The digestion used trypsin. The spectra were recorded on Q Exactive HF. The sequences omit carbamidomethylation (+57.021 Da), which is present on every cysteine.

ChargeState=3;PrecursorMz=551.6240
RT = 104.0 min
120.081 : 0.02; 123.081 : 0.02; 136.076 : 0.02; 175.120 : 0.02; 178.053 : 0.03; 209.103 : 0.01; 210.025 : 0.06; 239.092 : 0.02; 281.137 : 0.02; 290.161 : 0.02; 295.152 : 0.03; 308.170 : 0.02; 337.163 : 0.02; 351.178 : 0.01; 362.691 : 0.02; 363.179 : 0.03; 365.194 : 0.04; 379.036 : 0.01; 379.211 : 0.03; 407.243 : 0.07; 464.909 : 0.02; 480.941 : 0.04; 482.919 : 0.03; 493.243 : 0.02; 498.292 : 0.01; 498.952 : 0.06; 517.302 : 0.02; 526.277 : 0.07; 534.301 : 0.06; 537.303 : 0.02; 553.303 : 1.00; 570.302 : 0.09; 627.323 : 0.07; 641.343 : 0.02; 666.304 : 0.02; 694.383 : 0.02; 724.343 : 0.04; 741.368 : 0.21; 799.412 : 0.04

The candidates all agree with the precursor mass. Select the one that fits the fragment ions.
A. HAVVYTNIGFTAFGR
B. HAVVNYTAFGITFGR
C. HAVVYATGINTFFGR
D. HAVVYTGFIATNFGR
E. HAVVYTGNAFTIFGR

C. The b and y ion matches total 6 for A, 5 for B, 11 for C, 7 for D and 6 for E.

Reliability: almost certain
Fragment assignments:
* 175.120 = y1+
* 379.211 = y3+
* 526.277 = y4+
* 627.323 = y5+
* 741.368 = y6+
* 209.103 = b2+
* 308.170 = b3+
* 407.243 = b4+
* 570.302 = b5+
* 641.343 = b6+
* 799.412 = b8+
* 724.343 = y6-NH3+
* 290.161 = b3-H2O+
* 362.691 = b7-H2O++
* 120.081 = Imm-F
* 136.076 = Imm-Y